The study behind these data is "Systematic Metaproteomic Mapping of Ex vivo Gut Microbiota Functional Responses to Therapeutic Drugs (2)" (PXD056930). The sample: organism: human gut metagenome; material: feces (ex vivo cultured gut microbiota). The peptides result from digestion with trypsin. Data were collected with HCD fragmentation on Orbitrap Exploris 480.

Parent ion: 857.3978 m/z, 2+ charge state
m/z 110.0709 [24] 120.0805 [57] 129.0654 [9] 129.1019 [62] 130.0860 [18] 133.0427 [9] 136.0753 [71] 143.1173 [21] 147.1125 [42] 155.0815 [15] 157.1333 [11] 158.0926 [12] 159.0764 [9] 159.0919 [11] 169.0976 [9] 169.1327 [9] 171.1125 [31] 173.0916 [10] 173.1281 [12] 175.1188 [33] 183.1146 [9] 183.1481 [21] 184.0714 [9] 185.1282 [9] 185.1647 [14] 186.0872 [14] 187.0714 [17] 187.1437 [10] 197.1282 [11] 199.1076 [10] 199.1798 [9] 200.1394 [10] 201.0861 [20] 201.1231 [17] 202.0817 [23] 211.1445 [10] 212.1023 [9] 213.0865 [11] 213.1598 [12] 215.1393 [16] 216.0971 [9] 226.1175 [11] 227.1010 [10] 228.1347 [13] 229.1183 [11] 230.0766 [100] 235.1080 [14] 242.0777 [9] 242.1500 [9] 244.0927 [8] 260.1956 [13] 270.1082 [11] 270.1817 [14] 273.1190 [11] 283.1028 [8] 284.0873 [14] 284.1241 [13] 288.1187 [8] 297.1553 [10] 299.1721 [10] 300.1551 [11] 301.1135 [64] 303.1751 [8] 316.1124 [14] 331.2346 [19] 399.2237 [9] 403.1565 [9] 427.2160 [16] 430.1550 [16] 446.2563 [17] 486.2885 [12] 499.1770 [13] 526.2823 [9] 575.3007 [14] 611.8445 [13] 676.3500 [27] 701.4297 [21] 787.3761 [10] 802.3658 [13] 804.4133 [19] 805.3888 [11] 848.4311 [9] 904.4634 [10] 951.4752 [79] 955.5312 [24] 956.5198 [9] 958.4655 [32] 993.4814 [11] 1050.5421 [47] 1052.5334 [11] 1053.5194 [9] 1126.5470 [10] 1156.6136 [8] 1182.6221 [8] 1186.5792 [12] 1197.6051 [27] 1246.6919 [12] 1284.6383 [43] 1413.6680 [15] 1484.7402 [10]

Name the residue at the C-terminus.
Lysine, symbol K.

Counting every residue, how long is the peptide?
Residues: 15.

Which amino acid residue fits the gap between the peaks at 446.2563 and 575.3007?
Peak-to-peak difference 129.0444; matches glutamate (E), residue mass 129.0426.

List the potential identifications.
NDAESFVFQTEDALK, probability 0.99

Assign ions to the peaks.
147.1125 → y1 +K
260.1956 → y2 +L
331.2346 → y3 +A
446.2563 → y4 +D
575.3007 → y5 +E
676.3500 → y6 +T
804.4133 → y7 +Q
951.4752 → y8 +F
1050.5421 → y9 +V
1197.6051 → y10 +F
1284.6383 → y11 +S
230.0766 → b2 +ND
301.1135 → b3 +A
430.1550 → b4 +E
129.1019 → y1-H2O
130.0860 → y1-NH3
787.3761 → y7-NH3
283.1028 → b3-H2O
284.0873 → b3-NH3
499.1770 → b5-H2O
202.0817 → a2
273.1190 → a3
270.1082 → int(AES-H2O)
288.1187 → int(AES)
300.1551 → int(DAL)
316.1124 → int(DAE)
120.0805 → imm(F)

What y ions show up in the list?
y1, y2, y3, y4, y5, y6, y7, y8, y9, y10 and y11.

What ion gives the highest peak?
Peak at m/z 230.0766, assigned b2: the first 2 residues (ND), charge 1+.

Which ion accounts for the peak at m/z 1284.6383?
Assignment for m/z 1284.6383: y11, i.e. the last 11 residues (SFVFQTEDALK), charge 1+.